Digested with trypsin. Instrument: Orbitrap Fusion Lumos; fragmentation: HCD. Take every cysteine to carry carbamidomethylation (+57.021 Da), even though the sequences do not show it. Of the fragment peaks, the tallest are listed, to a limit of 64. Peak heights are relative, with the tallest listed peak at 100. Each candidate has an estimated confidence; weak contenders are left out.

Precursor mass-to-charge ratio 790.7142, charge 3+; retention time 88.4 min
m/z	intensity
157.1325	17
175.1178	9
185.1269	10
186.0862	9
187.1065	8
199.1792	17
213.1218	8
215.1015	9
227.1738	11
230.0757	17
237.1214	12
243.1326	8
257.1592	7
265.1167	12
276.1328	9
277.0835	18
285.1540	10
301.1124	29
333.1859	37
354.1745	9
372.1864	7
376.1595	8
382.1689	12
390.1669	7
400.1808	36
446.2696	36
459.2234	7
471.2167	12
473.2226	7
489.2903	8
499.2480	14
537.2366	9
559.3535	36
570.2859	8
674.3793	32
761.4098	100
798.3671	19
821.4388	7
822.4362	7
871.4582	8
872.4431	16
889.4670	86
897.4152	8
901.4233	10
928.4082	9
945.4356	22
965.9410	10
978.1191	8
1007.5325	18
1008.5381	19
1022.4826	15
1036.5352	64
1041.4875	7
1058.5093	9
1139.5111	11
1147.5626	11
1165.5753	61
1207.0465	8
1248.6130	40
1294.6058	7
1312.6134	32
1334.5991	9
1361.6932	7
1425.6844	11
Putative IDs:
#1 VDGGAVANNFLM[Oxidation]Q[Deamidated]FQSDILGTR | 99%
Mods: oxidation on M12 and deamidation on Q13; Molecular formula: C102H160N28O35S; Monoisotopic mass: 2369.1322 Da; Explained intensity: 79%; Bonds covered: 16 of 21; Order taken from the database: V1-D2, G3-A5, G20-T21
Peak labels: {"175.1178": "y1", "333.1859": "y3", "446.2696": "y4", "559.3535": "y5", "674.3793": "y6", "761.4098": "y7", "889.4670": "y8", "1036.5352": "y9", "1165.5753": "y10", "1312.6134": "y11", "1425.6844": "y12", "215.1015": "b2", "400.1808": "b5", "499.2480": "b6", "570.2859": "b7", "798.3671": "b9", "945.4356": "b10", "1058.5093": "b11", "1334.5991": "b13", "871.4582": "y8-H2O", "872.4431": "y8-NH3", "1147.5626": "y10-H2O", "1248.6130": "y11-CH4SO", "1294.6058": "y11-H2O", "1361.6932": "y12-CH4SO", "382.1689": "b5-H2O", "928.4082": "b10-NH3", "1041.4875": "b11-NH3", "187.1065": "a2", "372.1864": "a5", "186.0862": "int. AN", "199.1792": "int. IL-CO", "227.1738": "int. IL", "230.0757": "int. DGG", "276.1328": "int. FQ", "277.0835": "int. M[Oxidation]Q[Deamidated]", "285.1540": "int. VAN", "301.1124": "int. DGGA", "376.1595": "int. NNF", "390.1669": "int. LM[Oxidation]Q[Deamidated]", "537.2366": "int. FLM[Oxidation]Q[Deamidated]"}